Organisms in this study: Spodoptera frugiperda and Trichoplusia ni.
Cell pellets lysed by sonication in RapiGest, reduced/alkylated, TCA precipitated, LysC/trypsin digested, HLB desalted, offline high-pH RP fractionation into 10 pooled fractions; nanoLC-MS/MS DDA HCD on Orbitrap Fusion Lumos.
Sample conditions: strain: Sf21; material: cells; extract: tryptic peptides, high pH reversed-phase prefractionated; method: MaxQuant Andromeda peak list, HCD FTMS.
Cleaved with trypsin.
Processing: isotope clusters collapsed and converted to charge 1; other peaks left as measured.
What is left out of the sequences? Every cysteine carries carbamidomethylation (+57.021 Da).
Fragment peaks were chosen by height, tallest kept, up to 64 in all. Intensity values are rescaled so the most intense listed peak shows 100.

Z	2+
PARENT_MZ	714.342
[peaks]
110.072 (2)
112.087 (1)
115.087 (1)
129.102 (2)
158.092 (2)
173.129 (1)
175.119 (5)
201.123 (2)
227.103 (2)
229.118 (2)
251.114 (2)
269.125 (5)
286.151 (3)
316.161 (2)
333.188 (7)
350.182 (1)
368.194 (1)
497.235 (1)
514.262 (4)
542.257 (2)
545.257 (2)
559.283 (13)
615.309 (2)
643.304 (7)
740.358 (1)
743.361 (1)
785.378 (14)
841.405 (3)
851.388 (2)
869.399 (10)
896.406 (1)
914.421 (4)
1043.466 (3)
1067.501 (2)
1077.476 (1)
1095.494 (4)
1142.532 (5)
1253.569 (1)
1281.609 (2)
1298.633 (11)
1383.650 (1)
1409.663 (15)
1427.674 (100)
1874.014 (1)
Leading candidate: ERVEEPEPETGR - 99%
Formula: C58H94N18O24; Share of listed intensity explained: 88%; Bond coverage: 9 of 11; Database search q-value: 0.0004; Observed mass: 1426.669 Da; Order not shown by the fragments: P8-E9, T10-G11
Peak labels: [(1427.674, "precursor"), (785.378, "y7"), (559.283, "y5"), (1298.633, "y11"), (869.399, "b7"), (333.188, "y3"), (643.304, "b5"), (269.125, "b2-NH3"), (1142.532, "y10"), (175.119, "y1"), (1095.494, "b9"), (514.262, "b4"), (914.421, "y8"), (286.151, "b2"), (841.405, "a7"), (1043.466, "y9"), (227.103, "EP internal"), (542.257, "y5-NH3"), (158.092, "y1-NH3"), (1067.501, "a9"), (201.123, "VE-CO internal"), (1281.609, "y11-NH3"), (851.388, "b7-H2O"), (229.118, "VE internal"), (615.309, "a5"), (316.161, "y3-NH3"), (1253.569, "b11"), (740.358, "b6"), (896.406, "y8-H2O"), (497.235, "b4-NH3"), (1077.476, "b9-H2O"), (368.194, "b3-NH3"), (112.087, "immonium R-NH3")]